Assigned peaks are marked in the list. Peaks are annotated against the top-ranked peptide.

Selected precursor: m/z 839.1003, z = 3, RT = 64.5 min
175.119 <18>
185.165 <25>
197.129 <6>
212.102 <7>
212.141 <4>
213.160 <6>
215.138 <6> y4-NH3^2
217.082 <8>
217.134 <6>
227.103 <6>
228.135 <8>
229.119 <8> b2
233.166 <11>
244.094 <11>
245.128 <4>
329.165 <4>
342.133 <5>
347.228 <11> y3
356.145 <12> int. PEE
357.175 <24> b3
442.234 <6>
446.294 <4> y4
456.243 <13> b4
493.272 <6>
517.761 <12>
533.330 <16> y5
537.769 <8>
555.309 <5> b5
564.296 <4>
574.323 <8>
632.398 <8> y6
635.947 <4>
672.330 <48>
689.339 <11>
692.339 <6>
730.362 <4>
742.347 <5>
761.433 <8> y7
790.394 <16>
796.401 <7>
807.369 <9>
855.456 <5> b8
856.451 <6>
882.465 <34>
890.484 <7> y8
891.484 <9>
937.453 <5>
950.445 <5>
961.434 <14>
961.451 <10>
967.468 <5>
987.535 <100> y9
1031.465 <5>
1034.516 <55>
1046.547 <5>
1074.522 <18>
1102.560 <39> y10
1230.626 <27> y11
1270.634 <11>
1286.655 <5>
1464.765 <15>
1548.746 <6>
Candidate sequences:
- IDQVVQTALSETQDPEEVSVTVK, probability 0.99
Modified residues: none; Elemental formula: C107H179N27O42; Precursor error: +3.6 ppm; Share of listed intensity explained: 37%; Backbone bonds with an ion: 14 of 22; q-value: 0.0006; Source protein: Clathrin heavy chain 1 (CLTC, Q00610); Position in protein: 971-993; Species: Homo sapiens; Cleavage: one end was not made by the enzyme; Residues whose order the peaks leave open: I1-D2, Q6-A8, L9-T12, T21-K23

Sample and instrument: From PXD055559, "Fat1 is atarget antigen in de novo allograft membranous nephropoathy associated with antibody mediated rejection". The specimen is from Homo sapiens. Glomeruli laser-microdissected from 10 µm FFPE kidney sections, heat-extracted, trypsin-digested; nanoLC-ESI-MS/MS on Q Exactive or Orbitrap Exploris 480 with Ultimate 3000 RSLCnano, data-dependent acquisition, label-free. The sample: material: kidney allograft glomeruli (laser-microdissected, FFPE). Protease: trypsin.